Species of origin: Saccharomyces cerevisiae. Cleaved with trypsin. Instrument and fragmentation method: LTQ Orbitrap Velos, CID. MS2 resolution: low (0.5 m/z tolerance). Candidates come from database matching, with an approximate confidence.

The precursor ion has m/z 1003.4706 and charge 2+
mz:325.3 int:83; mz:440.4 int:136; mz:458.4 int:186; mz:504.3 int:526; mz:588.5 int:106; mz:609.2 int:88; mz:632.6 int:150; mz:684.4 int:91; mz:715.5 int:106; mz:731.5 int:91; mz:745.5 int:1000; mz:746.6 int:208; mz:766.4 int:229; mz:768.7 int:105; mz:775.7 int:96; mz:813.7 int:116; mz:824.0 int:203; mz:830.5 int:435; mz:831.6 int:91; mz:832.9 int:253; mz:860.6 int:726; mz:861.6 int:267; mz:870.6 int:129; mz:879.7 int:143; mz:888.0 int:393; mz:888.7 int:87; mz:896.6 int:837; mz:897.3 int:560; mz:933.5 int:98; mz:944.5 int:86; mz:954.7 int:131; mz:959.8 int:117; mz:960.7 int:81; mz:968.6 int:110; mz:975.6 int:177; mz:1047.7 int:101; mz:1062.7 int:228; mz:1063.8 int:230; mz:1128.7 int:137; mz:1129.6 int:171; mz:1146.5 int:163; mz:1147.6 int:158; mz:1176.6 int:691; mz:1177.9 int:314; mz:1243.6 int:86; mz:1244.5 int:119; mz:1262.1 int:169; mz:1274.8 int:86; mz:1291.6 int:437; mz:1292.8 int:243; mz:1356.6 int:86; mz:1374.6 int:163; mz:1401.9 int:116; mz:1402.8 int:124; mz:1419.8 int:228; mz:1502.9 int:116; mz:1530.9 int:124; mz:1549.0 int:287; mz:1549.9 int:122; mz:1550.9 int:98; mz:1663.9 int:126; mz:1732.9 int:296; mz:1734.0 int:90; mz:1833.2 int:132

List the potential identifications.
- VDKDEQDNSDDLKTEVR	99%

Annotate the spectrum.
y6 (745.5) | y15++ (896.6) | y7 (860.6) | y10 (1176.6) | y4 (504.3) | y11 (1291.6) | b7 (830.5) | b15 (1732.9) | y13 (1549.0) | y7 13C (861.6) | y11 13C (1292.8) | y9 (1062.7) | y12 (1419.8) | y6 13C (746.6) | b4 (458.4) | y8 (975.6) | b10-NH3 (1129.6) | b12 (1374.6) | b10 (1146.5) | y5 (632.6) | b4-H2O (440.4) | y14 (1663.9) | y12-NH3 (1402.8) | y13-H2O (1530.9) | y13 13C (1549.9) | b11-NH3 (1244.5) | b13 (1502.9) | b6 (715.5) | b7 13C (831.6) | b15 13C (1734.0) | b8 (944.5) | b11-H2O (1243.6) | b12-H2O (1356.6) | b3-H2O (325.3)

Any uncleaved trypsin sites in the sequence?
2: after K3 and K13.

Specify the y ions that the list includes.
y4, y5, y6, y7, y8, y9, y10, y11, y12, y13, y14 and y15.

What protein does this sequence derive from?
Uncharacterized protein YGR237C (YGR237C, P50089), residues 531 to 547.

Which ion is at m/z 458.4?
The annotation at m/z 458.4 is b4, which stands for the first 4 residues (VDKD), charge 1+.